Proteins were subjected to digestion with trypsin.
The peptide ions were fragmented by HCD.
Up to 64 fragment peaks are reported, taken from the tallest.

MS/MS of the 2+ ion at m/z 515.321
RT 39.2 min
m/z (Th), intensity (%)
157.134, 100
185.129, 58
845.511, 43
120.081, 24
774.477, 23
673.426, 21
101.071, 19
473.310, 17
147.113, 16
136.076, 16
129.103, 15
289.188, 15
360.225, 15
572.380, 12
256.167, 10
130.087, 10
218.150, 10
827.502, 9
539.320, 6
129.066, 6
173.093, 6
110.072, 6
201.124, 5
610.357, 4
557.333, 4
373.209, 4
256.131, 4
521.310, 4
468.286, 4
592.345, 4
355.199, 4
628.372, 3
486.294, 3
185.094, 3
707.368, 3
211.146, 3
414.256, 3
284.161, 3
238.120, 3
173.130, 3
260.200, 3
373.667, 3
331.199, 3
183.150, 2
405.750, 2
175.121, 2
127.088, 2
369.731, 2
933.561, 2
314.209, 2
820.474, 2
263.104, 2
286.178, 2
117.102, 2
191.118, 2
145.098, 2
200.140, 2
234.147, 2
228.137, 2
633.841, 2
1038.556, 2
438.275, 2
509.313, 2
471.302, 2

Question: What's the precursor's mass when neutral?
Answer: Using (m/z − 1.00728) × 2, the mass is 1028.627 Da.

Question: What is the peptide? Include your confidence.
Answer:
  ALATTVLAAAK, 99%

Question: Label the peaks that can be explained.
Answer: {"a2": 157.134, "b2": 185.129, "y9": 845.511, "y8": 774.477, "y7": 673.426, "y5": 473.310, "y1": 147.113, "y1-18": 129.103, "y3": 289.188, "y4": 360.225, "y6": 572.380, "b3": 256.167, "y1-17": 130.087, "y2": 218.150, "y9-18": 827.502, "b6-18": 539.320, "int. AT": 173.093, "y2-17": 201.124, "b6": 557.333, "int. ATTV": 373.209, "y9-18^2": 414.256, "int. TVL": 314.209, "int. LAT": 286.178, "int. AT-28": 145.098, "y2-18": 200.140}